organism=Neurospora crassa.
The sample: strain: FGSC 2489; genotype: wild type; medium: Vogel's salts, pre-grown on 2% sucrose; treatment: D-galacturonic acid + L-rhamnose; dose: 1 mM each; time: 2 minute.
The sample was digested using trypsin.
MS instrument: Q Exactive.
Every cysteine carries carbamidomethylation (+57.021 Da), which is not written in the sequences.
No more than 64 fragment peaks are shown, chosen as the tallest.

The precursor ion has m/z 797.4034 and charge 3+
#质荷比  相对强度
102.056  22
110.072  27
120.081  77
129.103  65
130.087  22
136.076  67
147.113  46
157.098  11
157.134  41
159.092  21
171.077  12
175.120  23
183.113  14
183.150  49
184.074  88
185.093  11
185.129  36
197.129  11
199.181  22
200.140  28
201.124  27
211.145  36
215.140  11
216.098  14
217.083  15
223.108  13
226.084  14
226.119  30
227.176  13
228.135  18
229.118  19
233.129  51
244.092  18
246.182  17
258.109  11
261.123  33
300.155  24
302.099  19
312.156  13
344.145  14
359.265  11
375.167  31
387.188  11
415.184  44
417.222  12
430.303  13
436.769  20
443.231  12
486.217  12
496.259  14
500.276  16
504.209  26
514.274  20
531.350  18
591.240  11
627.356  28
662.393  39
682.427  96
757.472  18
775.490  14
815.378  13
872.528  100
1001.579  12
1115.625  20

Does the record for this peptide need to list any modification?
None.

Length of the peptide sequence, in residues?
It has 22 residues.

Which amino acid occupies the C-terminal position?
K = lysine.

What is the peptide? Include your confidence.
LADDIASELSPYNEPIMTALVK [fairly high, 90%]

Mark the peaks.
immonium E (102.056), y1-H2O (129.103), y1-NH3 (130.087), immonium Y (136.076), y1 (147.113), a2 (157.134), b2 (185.129), y2 (246.182), b3 (300.155), int ADD (302.099), int DDI (344.145), y3 (359.265), int PYN (375.167), a4 (387.188), b4 (415.184), y4 (430.303), y8 2+ (436.769), int PIMT (443.231), int PYNE (504.209), int PIMTA (514.274), y5 (531.350), int PIMTAL (627.356), y6 (662.393), y7-H2O (757.472), b8 (815.378), y8 (872.528), y9 (1001.579), y10 (1115.625)

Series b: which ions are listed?
b2, b3, b4 and b8.

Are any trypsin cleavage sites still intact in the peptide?
None were missed.